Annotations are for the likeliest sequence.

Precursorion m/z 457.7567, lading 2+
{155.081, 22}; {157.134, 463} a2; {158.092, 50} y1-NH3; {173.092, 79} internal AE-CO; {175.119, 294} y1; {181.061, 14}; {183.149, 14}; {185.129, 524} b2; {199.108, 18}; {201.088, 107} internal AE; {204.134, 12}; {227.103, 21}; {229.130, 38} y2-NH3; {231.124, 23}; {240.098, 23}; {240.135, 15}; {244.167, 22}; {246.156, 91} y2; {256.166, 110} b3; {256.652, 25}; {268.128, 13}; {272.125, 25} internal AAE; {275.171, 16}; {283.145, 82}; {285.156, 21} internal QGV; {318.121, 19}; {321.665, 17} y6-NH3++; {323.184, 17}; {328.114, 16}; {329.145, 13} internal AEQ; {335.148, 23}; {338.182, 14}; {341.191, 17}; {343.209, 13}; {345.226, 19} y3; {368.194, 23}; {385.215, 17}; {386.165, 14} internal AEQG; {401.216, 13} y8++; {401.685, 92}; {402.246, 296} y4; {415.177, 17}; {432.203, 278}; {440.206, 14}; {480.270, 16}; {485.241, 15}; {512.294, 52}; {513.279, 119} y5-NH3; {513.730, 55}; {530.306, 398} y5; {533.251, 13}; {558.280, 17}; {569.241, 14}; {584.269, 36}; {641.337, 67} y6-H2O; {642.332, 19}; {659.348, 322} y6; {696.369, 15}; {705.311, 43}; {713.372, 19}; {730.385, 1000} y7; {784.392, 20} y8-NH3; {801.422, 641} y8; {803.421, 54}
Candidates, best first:
* IAAEQGVAR: high, 99%
Modified residues: none
Molecular formula: C38H67N13O13
Error: +0.8 ppm
From protein: NADH ubiquinone oxidoreductase, putative (SPO3772, Q5LLZ2)
Residues: 103-111
Organism: Ruegeria pomeroyi
Observed mass: 913.499 Da
Order not shown by the fragments: none

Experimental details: Species listed for the study: Alteromonas macleodii and Ruegeria pomeroyi DSS-3. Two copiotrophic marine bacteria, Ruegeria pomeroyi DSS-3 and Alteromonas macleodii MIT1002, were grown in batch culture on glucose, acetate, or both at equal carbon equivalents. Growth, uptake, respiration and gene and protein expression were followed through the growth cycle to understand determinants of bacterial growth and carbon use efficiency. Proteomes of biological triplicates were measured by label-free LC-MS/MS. The sample: strain: DSS-3; material: cells; medium: acetate. Protease used: trypsin. MS/MS acquired on Orbitrap Fusion.